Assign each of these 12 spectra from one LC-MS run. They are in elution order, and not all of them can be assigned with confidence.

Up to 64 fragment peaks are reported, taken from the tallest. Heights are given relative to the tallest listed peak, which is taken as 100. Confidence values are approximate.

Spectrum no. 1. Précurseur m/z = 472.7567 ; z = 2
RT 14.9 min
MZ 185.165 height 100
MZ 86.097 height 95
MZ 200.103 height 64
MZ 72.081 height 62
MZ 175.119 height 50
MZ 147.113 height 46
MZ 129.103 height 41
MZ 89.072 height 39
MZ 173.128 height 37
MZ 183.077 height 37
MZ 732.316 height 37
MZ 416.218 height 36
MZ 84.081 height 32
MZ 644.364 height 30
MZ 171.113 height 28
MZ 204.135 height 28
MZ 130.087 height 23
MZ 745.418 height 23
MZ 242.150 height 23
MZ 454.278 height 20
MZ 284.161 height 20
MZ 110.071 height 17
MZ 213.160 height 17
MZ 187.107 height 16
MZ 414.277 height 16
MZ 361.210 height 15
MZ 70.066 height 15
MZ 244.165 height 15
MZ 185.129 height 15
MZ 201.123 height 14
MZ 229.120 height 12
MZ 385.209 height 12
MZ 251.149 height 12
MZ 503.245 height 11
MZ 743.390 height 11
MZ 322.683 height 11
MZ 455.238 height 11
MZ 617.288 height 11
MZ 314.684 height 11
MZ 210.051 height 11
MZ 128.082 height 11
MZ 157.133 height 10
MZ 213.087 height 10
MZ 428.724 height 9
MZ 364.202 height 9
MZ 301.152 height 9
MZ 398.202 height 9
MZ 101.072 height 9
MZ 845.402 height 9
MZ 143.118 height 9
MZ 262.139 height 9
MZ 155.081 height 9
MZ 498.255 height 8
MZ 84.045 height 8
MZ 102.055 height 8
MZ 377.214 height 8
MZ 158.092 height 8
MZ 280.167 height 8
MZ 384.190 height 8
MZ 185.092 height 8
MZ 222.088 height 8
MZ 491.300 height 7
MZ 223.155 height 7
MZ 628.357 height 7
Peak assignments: b2 (200.103), immonium V (72.081), y1 (147.113), y1-H2O (129.103), b2-NH3 (183.077), immonium K-NH3 (84.081), y5 (644.364), y1-NH3 (130.087), y6 (745.418), y3 (361.210), immonium P (70.066), int TPK(cm) (385.209), y5^2+ (322.683), y7-NH3^2+ (428.724), y6-H2O^2+ (364.202), b3 (301.152), b4 (398.202), immonium Q (101.072), y2 (262.139), int PK(cm)VD (498.255), immonium Q-NH3 (84.045)
Peptide: AQTPK(cm)VDK
How sure: 75%

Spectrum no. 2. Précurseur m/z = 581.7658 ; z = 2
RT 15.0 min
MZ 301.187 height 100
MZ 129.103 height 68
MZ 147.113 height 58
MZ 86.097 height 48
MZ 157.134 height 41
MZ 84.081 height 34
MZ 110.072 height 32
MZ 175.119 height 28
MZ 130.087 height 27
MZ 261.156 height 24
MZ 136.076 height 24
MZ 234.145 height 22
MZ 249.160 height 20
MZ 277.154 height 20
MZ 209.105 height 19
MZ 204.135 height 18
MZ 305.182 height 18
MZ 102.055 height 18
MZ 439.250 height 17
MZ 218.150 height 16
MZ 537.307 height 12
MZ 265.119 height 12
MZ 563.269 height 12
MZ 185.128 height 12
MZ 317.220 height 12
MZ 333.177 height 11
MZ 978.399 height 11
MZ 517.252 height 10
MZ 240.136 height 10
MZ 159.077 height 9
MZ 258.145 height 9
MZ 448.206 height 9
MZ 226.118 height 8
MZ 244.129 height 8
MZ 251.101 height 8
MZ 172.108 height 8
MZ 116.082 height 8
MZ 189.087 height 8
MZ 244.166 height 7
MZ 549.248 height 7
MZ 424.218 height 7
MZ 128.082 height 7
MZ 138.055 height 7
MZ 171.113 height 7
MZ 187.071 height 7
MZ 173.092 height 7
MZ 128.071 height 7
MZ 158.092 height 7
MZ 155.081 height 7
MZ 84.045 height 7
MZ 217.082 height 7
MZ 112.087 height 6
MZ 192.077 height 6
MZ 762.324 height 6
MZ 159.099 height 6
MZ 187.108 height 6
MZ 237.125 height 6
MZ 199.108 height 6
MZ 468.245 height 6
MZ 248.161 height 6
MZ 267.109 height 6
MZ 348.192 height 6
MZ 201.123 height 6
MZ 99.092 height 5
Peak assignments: y1-H2O (129.103), y1 (147.113), immonium L/I (86.097), a2 (157.134), immonium K-NH3 (84.081), y1-NH3 (130.087), immonium E (102.055), b2 (185.128), y3 (333.177), y9 (978.399), y2-H2O (258.145), y4 (448.206), a3 (244.166), immonium E-H2O (84.045), y7 (762.324)
Peptide: AISEADQN(deam)GEK
How sure: 98%

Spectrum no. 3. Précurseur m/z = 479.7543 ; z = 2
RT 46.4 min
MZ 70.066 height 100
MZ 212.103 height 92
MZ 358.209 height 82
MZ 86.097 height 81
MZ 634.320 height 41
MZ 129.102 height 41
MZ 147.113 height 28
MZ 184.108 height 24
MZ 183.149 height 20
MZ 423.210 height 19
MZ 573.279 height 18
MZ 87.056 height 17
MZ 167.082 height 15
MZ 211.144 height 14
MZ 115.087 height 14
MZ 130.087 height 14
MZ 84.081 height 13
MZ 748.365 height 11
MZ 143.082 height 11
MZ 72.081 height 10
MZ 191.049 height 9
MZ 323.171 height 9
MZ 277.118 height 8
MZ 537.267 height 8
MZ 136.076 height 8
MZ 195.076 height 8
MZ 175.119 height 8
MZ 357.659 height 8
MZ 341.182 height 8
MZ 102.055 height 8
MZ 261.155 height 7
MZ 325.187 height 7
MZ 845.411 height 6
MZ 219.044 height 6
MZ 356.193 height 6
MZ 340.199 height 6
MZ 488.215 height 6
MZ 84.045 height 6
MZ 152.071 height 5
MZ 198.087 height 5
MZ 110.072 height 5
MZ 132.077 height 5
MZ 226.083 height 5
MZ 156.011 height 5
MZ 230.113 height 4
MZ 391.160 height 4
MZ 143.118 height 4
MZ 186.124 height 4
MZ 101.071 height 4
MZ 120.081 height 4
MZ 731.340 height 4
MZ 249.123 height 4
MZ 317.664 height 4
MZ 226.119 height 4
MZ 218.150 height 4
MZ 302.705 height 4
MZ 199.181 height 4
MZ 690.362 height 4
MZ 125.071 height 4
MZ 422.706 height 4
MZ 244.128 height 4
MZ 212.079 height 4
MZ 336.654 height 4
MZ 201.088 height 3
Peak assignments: immonium P (70.066), int PN (212.103), y3 (358.209), immonium L/I (86.097), y5 (634.320), y1-H2O (129.102), y1 (147.113), int PN-CO (184.108), a2 (183.149), y7^2+ (423.210), immonium N (87.056), b2 (211.144), y1-NH3 (130.087), immonium K-NH3 (84.081), y6 (748.365), int P(ox)Y (277.118), immonium Y (136.076), y3-NH3 (341.182), y2 (261.155), b3 (325.187), y7 (845.411), y3-H2O (340.199), int PNP(ox)Y (488.215), int NP(ox)Y (391.160), y6-NH3 (731.340), int P(ox)Y-CO (249.123), y5^2+ (317.664), y2-NH3 (244.128)
Peptide: LPNP(ox)YPNK
How sure: 55%

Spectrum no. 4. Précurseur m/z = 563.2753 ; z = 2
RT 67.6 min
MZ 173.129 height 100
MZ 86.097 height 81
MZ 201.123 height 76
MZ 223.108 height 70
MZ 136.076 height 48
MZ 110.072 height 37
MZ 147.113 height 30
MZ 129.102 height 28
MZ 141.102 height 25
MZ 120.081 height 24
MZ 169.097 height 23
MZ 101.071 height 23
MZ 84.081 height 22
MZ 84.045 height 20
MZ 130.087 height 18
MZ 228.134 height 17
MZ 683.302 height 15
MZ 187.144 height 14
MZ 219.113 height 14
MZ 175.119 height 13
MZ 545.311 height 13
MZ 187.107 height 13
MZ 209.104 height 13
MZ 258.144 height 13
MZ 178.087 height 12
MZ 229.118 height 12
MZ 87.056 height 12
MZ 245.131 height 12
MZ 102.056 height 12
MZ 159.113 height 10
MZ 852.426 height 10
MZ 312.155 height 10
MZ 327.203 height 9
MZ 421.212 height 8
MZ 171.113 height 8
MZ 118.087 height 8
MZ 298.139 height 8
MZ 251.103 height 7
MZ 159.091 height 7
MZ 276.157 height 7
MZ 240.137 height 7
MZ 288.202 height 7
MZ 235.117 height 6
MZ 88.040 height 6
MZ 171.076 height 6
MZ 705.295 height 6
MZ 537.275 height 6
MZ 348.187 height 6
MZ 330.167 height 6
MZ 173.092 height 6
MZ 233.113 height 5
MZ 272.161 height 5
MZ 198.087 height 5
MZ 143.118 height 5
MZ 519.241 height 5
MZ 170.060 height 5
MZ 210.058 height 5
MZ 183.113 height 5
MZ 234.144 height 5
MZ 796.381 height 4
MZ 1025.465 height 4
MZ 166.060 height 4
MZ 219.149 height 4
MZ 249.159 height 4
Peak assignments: immonium L/I (86.097), a2 (201.123), immonium Y (136.076), y1 (147.113), y1-H2O (129.102), immonium K-NH3 (84.081), y1-NH3 (130.087), y6 (683.302), b2 (229.118), immonium N (87.056), b3-H2O (312.155), a1 (88.040), y3 (348.187), b3 (330.167), int TIG (272.161), y2 (234.144), y7 (796.381)
Peptide: DLTIGYDNSK
How sure: 85%

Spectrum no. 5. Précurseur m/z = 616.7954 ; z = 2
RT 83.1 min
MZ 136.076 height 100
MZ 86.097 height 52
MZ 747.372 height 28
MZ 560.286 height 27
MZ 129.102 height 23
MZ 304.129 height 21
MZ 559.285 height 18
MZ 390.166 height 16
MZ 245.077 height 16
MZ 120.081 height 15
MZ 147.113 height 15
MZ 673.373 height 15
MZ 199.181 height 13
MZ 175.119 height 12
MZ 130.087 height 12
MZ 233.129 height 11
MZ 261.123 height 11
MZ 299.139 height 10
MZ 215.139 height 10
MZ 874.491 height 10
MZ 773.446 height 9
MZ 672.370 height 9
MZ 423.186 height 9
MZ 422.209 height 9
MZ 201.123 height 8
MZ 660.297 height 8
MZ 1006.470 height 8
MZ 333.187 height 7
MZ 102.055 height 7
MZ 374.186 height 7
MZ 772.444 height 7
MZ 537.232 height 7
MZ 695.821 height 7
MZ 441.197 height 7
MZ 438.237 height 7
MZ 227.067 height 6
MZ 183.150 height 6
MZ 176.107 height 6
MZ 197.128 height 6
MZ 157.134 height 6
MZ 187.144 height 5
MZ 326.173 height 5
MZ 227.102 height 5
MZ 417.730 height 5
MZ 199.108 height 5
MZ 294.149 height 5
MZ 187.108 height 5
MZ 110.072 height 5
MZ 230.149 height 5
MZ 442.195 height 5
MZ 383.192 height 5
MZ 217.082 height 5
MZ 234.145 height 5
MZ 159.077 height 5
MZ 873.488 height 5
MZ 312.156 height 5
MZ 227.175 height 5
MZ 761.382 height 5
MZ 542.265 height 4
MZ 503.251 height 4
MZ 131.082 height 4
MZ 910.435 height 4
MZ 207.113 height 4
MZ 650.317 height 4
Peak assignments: immonium Y (136.076), immonium L/I (86.097), y7 (747.372), y1-H2O (129.102), b3-H2O (304.129), y1 (147.113), y1-NH3 (130.087), y4 (422.209), y7^2+ (374.186), y5 (537.232), int PLD (326.173), a3 (294.149), int PLDG (383.192), y2 (234.145), b2 (159.077), a2 (131.082), y8 (910.435), y6 (650.317)
Peptide: GTYYPLDGMSK isolated at M+1
How sure: 90%

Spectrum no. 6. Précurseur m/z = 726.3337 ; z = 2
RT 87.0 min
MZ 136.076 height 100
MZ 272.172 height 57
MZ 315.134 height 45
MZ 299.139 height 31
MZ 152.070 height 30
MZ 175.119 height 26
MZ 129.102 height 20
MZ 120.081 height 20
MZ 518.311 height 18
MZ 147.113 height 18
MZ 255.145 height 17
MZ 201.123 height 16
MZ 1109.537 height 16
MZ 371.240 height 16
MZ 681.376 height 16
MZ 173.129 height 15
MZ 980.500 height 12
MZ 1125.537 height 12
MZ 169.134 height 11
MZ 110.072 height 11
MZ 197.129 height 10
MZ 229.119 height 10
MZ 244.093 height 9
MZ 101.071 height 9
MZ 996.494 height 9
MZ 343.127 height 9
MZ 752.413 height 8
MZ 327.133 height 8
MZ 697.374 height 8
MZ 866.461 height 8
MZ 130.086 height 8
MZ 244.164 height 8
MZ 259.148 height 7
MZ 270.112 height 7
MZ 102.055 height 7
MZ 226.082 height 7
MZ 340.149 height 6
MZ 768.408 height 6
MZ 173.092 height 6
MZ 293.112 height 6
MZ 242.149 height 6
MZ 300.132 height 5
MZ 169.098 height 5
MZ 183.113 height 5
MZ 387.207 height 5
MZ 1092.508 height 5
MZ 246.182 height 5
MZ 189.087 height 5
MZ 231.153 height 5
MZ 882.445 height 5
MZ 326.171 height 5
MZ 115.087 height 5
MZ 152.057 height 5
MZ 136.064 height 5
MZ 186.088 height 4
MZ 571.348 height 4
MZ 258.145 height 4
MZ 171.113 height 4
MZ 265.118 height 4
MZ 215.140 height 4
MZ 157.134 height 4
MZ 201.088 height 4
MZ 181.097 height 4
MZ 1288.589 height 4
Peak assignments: no assignments
Peptide: no confident match

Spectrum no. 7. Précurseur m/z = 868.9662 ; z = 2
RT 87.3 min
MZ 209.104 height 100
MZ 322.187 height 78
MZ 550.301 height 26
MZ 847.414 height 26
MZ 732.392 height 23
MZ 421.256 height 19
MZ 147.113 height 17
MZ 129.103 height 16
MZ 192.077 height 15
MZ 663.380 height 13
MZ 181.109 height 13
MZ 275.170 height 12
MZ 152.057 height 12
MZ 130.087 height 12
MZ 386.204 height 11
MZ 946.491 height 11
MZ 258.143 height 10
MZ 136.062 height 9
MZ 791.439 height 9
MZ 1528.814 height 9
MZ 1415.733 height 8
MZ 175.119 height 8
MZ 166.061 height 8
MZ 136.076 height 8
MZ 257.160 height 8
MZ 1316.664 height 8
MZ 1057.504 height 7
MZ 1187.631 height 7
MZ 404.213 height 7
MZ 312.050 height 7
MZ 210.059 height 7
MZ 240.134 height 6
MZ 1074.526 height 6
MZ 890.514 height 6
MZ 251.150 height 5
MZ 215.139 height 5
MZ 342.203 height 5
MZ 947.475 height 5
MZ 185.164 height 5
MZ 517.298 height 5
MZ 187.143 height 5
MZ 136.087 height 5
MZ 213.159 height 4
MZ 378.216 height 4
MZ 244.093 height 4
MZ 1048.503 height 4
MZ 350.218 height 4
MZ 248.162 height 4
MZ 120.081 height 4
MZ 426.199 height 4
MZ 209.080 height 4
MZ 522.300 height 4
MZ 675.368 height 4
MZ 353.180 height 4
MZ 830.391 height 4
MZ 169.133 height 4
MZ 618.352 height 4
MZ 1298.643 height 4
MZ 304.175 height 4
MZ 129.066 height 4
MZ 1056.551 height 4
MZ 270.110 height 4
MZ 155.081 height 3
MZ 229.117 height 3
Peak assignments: b2 (209.104), b3 (322.187), b5 (550.301), y8 (847.414), y7 (732.392), b4 (421.256), y1 (147.113), y1-H2O (129.103), b6 (663.380), a2 (181.109), y2 (275.170), y1-NH3 (130.087), y3-H2O (386.204), y9 (946.491), y2-NH3 (258.143), b7 (791.439), y14 (1528.814), y13 (1415.733), y2-H2O (257.160), y12 (1316.664), y10-NH3 (1057.504), y11 (1187.631), y3 (404.213), y10 (1074.526), b8 (890.514), int HL (251.150), int TI (215.139), int LVE (342.203), int LV-CO (185.164), y4 (517.298), int TI-CO (187.143), int LV (213.159), int HLV (350.218), a5 (522.300), y6 (675.368), y8-NH3 (830.391), y5 (618.352), y12-H2O (1298.643), b3-H2O (304.175), y10-H2O (1056.551), int VE (229.117)
Peptide: AHLVEIQVN(deam)GGTIEQK
How sure: 99%

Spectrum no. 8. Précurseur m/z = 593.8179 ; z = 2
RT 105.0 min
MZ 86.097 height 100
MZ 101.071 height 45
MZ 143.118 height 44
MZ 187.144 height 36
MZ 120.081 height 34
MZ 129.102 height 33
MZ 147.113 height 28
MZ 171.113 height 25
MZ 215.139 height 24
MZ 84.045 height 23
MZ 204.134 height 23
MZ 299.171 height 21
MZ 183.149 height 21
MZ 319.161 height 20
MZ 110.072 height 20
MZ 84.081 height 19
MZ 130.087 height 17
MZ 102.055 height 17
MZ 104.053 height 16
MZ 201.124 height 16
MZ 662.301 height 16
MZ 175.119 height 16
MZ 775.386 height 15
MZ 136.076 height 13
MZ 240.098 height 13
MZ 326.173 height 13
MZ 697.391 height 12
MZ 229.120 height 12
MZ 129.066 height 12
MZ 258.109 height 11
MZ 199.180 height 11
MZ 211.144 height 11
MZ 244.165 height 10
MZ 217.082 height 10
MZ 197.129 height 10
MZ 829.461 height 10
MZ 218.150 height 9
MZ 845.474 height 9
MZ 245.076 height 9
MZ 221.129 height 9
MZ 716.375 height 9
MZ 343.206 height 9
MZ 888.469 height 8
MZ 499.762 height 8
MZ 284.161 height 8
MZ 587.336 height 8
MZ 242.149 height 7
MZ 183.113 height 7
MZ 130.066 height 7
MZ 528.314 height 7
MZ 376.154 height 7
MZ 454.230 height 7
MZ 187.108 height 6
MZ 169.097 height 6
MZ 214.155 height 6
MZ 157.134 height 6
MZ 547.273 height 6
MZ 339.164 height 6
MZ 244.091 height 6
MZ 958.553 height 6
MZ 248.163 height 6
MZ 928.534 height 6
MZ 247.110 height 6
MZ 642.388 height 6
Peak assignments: immonium L/I (86.097), immonium Q (101.071), immonium E-H2O (84.045), a1 (102.055), immonium M (104.053), y1 (175.119), b2-H2O (240.098), b2 (258.109), y7 (829.461), y6 (716.375), y3 (343.206), y5 (587.336), b3-H2O (339.164), y8 (928.534)
Peptide: EQVLEMLPAR isolated at M+1
How sure: 75%

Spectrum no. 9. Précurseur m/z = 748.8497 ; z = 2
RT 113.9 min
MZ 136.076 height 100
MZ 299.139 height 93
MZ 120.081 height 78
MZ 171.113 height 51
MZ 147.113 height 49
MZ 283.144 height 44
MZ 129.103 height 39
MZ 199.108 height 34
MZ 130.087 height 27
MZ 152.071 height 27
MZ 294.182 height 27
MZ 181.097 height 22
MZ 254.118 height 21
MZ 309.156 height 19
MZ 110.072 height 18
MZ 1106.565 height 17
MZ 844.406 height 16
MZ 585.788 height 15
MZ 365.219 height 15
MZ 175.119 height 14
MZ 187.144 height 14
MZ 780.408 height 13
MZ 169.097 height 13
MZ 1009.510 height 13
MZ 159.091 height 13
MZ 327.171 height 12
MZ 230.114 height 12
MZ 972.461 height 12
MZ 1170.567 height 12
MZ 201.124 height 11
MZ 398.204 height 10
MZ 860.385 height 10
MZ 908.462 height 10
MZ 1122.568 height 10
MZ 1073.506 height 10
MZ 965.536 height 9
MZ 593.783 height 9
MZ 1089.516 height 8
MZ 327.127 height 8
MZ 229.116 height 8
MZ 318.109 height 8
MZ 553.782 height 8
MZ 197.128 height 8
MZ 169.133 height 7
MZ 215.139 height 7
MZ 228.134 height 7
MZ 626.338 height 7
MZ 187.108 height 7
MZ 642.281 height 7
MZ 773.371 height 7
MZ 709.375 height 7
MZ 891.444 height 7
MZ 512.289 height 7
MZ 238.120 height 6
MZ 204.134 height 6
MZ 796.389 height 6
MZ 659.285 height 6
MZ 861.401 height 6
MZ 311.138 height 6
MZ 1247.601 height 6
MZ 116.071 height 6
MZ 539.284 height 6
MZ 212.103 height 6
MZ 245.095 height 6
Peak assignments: immonium Y (136.076), immonium F (120.081), y1 (147.113), a2 (283.144), y1-H2O (129.103), y1-NH3 (130.087), y2 (294.182), y3 (365.219), int PTQA (398.204), y7 (860.385), y10^2+ (593.783), y9 (1089.516), y5 (626.338), y4 (512.289), b2 (311.138)
Peptide: YFPTQAM(diox)NFAFK
How sure: 90%

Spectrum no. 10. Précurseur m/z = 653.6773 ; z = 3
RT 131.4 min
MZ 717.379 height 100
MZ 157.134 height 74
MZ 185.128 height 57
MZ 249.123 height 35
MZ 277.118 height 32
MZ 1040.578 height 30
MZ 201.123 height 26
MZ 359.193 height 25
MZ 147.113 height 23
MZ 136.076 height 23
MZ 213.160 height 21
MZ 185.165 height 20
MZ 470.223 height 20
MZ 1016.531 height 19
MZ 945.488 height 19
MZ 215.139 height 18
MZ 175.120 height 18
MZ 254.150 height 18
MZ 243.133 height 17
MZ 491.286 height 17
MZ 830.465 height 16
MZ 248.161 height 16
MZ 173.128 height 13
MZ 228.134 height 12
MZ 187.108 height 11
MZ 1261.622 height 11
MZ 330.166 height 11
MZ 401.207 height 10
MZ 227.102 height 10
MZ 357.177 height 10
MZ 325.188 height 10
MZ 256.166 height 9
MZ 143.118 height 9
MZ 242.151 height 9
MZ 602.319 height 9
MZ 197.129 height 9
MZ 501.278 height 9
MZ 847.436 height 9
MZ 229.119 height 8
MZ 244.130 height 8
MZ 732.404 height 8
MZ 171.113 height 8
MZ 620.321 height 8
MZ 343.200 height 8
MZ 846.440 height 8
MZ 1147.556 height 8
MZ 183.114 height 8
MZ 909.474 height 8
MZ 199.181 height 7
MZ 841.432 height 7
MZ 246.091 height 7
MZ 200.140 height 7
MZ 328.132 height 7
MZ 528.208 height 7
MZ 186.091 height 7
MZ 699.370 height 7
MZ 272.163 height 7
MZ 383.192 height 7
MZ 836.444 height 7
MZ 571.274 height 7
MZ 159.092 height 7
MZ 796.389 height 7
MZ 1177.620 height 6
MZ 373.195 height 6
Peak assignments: y6 (717.379), a2 (157.134), b2 (185.128), int SI (201.123), y6^2+ (359.193), y1 (147.113), int PEGK(cm) (470.223), y9 (1016.531), y8 (945.488), int IE-CO (215.139), int LAS-H2O (254.150), int IE (243.133), y4 (491.286), y7 (830.465), y2 (248.161), int SI-CO (173.128), int IN (228.134), y11 (1261.622), int SIE (330.166), int ASIE (401.207), int PE (227.102), int EIN (357.177), b4-H2O (325.188), b3 (256.166), y5-H2O (602.319), b16-H2O^2+ (847.436), int DI (229.119), int GK(cm) (244.130), y5 (620.321), b4 (343.200), y10 (1147.556), int SI-H2O (183.114), int NM (246.091), int IN-CO (200.140), y6-H2O (699.370), int LAS (272.163), int PEGK(cm)T (571.274)
Peptide: ALASIEINMADIPEGK(cm)TK
How sure: 75%

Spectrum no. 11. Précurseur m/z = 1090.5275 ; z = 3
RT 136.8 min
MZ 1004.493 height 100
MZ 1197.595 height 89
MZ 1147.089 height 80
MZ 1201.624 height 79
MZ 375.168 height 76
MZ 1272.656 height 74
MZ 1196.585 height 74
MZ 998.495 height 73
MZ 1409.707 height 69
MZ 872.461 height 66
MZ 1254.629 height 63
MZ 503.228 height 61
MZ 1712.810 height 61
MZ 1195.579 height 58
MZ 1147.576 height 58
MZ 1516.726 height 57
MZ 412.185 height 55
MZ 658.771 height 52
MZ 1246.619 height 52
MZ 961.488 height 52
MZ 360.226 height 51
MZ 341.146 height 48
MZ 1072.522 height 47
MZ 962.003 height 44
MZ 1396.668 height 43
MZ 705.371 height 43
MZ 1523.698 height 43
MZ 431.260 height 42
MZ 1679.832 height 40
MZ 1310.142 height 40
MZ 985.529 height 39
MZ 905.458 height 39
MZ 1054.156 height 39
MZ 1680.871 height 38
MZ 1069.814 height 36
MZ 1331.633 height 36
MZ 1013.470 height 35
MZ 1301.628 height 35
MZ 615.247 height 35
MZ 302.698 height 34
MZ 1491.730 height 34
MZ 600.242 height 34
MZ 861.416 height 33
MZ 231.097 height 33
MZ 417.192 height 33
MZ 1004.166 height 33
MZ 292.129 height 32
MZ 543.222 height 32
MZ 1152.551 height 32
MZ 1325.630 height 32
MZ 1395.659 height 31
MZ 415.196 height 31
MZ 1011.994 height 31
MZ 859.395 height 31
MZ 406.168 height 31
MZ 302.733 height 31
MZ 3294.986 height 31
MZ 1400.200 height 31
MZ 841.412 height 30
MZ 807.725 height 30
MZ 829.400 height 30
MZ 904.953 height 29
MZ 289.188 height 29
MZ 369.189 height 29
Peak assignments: y30^3+ iso1 (1004.493), y25^2+ (1197.595), y24^2+ (1147.089), y13 (1201.624), int PNY (375.168), y14 (1272.656), y15 (1409.707), y10 (872.461), y26^2+ (1254.629), int PNYQ (503.228), y20^2+ (961.488), y4 (360.226), int EPN (341.146), y15^2+ (705.371), y5 (431.260), y18 (1679.832), y27-NH3^2+ (1310.142), y11 (985.529), y19^2+ iso1 (905.458), b5-H2O (615.247), a2 (231.097), y30^3+ (1004.166), y28^2+ (1400.200), y19^2+ (904.953), y3 (289.188)
Peptide: EEPNYQNTGTNVIEAAQHASELGNQAAAAAAK isolated at M+1
How sure: 90%

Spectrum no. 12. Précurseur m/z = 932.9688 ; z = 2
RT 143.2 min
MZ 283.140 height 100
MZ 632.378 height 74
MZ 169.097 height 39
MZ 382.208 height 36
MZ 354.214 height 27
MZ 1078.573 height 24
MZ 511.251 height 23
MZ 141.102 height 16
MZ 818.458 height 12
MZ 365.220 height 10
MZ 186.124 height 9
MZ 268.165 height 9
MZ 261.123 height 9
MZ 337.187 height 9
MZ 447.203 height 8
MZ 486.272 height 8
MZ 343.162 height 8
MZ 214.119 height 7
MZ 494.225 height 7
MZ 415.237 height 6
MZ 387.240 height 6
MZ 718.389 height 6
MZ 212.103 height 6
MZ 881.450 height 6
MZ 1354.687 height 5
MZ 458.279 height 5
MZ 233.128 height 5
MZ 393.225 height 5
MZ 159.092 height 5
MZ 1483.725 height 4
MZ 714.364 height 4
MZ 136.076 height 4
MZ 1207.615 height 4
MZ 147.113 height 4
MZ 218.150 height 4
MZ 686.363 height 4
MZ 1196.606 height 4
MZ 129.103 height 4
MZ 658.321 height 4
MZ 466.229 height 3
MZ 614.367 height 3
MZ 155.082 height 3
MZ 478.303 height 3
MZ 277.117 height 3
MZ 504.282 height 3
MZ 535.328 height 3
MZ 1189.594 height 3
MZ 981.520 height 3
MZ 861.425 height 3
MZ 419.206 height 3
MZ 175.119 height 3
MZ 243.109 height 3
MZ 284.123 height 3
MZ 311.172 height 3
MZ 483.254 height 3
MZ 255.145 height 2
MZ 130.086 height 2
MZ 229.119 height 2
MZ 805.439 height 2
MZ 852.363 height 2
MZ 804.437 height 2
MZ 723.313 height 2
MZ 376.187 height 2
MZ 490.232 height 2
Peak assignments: b3 (283.140), y6 (632.378), b2 (169.097), b4 (382.208), a4 (354.214), y9 (1078.573), b5 (511.251), a2 (141.102), y7 (818.458), y3 (365.220), int NV-CO (186.124), int PGL (268.165), int PY (261.123), int PYW (447.203), int PGLFA (486.272), int NVE (343.162), int NV (214.119), b5-NH3 (494.225), int PGLF (415.237), y11 (1354.687), int PY-CO (233.128), immonium W (159.092), y12 (1483.725), int PYWPGL (714.364), immonium Y (136.076), y10 (1207.615), y1 (147.113), y2 (218.150), y1-H2O (129.103), b6 (658.321), int PG (155.082), y4 (478.303), int EF (277.117), y5 (535.328), y10-H2O (1189.594), y8 (981.520), a5 (483.254), a3 (255.145), y1-NH3 (130.086), int VE (229.119), int VEF (376.187), int NVEF (490.232)
Peptide: (+26)-AANVEFEPYWPGLFAK
How sure: 90%

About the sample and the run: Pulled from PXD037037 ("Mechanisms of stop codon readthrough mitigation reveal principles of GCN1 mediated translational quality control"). Organisms in this study: Caenorhabditis elegans and Homo sapiens. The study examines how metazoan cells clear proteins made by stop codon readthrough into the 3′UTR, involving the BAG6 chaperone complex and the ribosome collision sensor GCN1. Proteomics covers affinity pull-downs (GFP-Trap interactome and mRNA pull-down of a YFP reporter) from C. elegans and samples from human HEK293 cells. Protease for the digest: trypsin. Acquired on Q Exactive HF with HCD.